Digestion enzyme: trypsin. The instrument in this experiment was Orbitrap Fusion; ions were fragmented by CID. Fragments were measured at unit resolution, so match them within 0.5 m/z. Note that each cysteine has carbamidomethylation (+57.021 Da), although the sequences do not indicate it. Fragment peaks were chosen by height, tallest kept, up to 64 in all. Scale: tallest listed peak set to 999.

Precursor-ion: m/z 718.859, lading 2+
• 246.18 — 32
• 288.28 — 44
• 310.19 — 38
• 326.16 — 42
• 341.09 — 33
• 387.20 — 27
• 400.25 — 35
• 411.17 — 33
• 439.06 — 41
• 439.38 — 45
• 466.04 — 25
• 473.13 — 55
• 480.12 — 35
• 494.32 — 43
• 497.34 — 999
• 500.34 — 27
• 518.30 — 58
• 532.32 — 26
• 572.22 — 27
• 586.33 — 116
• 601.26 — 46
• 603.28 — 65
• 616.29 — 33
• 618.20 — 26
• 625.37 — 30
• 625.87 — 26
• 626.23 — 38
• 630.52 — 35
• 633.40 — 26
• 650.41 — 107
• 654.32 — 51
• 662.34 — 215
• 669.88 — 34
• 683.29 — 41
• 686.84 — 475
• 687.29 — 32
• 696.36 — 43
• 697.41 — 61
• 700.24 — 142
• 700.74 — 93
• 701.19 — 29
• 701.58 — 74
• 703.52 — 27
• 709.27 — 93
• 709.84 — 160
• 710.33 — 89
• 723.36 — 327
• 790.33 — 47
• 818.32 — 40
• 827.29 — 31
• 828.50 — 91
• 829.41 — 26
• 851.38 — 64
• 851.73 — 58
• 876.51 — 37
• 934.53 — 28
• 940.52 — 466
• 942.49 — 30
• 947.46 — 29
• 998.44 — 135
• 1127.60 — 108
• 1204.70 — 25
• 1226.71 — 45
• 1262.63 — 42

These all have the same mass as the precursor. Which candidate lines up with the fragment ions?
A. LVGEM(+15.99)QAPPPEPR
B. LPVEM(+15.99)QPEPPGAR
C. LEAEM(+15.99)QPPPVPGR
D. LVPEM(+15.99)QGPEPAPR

Chosen: B (LPVEM(+15.99)QPEPPGAR).

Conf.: near certain
Peak annotations:
  497.34 y(5)
  940.52 b(8)
  723.36 y(7)
  662.34 y(12)(2+)
  709.84 p-H2O(2+)
  998.44 y(9)
  586.33 b(5)
  1127.60 y(10)
  851.38 y(8)
  697.41 b(6)-NH3
  1226.71 y(11)
  439.38 b(4)
  696.36 b(6)-H2O
  1262.63 b(12)
  310.19 b(3)
  400.25 y(4)
  246.18 y(2)